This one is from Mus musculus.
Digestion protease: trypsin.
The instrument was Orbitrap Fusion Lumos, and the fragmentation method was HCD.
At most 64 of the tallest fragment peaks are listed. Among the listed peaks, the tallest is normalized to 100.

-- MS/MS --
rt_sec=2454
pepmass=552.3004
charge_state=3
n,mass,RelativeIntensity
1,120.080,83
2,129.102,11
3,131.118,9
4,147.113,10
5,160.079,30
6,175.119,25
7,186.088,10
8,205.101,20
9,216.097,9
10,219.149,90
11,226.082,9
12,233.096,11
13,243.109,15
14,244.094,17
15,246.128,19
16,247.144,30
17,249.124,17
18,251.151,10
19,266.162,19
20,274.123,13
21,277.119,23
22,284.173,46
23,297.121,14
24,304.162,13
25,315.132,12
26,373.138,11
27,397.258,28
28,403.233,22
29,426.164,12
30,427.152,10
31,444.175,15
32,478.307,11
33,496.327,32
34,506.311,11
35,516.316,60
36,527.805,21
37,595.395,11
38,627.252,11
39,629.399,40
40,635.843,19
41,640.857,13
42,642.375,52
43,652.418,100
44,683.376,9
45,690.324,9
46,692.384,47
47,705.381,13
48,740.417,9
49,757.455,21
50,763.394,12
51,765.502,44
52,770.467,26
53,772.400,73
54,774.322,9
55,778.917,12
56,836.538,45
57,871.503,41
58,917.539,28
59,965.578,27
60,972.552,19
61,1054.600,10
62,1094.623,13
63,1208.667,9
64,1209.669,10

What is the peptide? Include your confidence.
VFEANEEALGVVLHK (99%)

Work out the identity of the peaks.
120.080 imm. F; 129.102 y1-H2O; 147.113 y1; 219.149 a2; 247.144 b2; 266.162 y2-H2O; 284.173 y2; 297.121 int EAN-H2O; 315.132 int EAN; 373.138 int NEE; 397.258 y3; 444.175 int EANE; 496.327 y4; 595.395 y5; 652.418 y6; 765.502 y7; 836.538 y8; 965.578 y9; 1094.623 y10; 1208.667 y11; 1209.669 y11+i

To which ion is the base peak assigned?
The peak at m/z 652.418 comes from y6, that is, the last 6 residues (GVVLHK), charge 1+.

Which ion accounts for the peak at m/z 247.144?
Ion: b2. m/z: 247.144. Corresponds to the first 2 residues (VF), charge 1+.

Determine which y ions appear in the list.
y1, y2, y3, y4, y5, y6, y7, y8, y9, y10 and y11.